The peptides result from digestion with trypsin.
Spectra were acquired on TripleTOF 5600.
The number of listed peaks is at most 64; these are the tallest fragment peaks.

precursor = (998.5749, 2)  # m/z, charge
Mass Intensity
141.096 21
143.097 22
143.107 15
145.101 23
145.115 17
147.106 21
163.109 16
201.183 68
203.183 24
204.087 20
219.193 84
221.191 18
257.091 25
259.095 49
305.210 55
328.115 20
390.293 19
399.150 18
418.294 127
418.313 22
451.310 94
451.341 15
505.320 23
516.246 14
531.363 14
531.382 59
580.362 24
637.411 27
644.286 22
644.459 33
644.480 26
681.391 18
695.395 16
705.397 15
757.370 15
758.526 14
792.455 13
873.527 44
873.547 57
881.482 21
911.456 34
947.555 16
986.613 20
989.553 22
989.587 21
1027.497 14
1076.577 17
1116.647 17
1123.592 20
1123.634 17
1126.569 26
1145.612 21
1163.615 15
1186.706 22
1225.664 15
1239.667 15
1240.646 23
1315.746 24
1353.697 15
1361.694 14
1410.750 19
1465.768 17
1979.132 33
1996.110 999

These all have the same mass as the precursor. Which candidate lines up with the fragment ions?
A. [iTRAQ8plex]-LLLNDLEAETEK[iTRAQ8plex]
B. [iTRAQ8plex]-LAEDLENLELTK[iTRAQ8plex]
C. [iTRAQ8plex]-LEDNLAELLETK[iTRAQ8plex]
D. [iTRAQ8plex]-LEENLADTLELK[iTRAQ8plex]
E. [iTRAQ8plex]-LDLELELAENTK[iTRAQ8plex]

A

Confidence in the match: 0.99
Marked peaks: cleaved tag 305.210; b1+ 418.294; y1+ 451.310; b2+ 531.382; y2+ 580.362; b3+ 644.459; y4-H2O+ 792.455; b5+ 873.527; y5+ 881.482; b6+ 986.613; p-H2O++ 989.553; y7+ 1123.634; b8+ 1186.706; b9+ 1315.746; y10+ 1465.768